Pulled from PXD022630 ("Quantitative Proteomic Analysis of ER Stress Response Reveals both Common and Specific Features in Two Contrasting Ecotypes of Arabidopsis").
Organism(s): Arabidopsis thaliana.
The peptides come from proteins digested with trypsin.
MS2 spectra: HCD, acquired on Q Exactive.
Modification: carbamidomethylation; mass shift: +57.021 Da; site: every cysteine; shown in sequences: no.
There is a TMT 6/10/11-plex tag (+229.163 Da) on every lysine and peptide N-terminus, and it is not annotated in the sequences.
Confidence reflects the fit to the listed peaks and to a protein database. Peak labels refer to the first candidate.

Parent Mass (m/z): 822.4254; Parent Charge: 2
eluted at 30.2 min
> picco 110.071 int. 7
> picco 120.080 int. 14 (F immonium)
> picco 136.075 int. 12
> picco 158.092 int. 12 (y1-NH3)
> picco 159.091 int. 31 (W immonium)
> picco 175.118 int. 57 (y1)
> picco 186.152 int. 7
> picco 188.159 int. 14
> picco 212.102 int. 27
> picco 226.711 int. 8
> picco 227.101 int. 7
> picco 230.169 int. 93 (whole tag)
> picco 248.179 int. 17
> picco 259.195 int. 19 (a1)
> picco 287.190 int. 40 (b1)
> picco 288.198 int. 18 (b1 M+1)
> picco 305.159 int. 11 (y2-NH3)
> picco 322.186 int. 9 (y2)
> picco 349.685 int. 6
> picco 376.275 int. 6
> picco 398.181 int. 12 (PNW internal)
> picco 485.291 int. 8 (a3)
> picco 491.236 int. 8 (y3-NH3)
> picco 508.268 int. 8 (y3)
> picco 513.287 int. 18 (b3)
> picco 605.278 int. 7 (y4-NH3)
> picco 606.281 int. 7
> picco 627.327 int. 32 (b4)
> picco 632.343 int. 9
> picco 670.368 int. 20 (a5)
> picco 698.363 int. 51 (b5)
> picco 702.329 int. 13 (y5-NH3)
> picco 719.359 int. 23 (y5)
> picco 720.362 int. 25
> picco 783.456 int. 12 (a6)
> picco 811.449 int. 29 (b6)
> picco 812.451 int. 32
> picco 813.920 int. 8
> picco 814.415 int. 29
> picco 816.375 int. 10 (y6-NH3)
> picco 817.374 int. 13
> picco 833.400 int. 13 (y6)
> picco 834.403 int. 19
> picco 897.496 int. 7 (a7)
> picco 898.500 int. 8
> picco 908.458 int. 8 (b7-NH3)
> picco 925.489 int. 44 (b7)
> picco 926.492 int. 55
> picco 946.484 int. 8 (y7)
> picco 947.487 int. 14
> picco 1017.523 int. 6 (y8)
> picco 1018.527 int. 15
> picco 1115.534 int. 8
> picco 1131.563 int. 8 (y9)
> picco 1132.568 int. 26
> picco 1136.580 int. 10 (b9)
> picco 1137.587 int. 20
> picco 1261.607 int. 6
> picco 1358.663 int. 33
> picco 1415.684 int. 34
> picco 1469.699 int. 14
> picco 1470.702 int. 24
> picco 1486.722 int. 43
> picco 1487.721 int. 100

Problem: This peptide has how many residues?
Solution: 12 amino acid residues.

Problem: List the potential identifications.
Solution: {"GPENAINPNWFR": "almost certain"}

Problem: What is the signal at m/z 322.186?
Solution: At m/z 322.186: y2, corresponding to the last 2 residues (FR), charge 1+.

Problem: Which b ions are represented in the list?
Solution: b1, b3, b4, b5, b6, b7 and b9.